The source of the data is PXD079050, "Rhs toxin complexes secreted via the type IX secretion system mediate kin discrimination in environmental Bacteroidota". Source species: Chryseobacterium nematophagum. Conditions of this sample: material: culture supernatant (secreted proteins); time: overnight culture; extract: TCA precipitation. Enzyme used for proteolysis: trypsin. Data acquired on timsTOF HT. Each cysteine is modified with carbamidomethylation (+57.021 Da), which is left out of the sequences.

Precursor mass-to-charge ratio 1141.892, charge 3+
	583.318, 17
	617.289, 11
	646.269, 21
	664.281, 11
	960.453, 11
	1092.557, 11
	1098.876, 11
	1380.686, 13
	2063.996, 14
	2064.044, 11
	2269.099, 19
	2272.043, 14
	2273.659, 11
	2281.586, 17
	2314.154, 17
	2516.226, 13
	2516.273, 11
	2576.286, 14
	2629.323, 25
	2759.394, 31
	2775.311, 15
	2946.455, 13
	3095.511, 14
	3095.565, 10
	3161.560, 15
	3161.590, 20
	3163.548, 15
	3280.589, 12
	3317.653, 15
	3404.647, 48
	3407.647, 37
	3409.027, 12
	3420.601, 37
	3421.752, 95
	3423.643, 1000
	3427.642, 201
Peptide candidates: {"MMGGTSVMLTTSYVTDFKITAEQLDEAINEK": "probable"}
PTMs: none | Chemical formula: C147H239N35O52S3 | Calculated monoisotopic mass: 3422.6295 Da | Explained intensity: 62% | Observed mass: 3422.654 Da
Assigned peaks: {"p": 3423.643, "y23": 2629.323, "b7-H2O": 646.269, "y20": 2314.154, "y29": 3161.560, "b19": 2063.996, "y24^2": 1380.686, "y22": 2516.226, "y26": 2946.455, "b7": 664.281, "y18": 2064.044}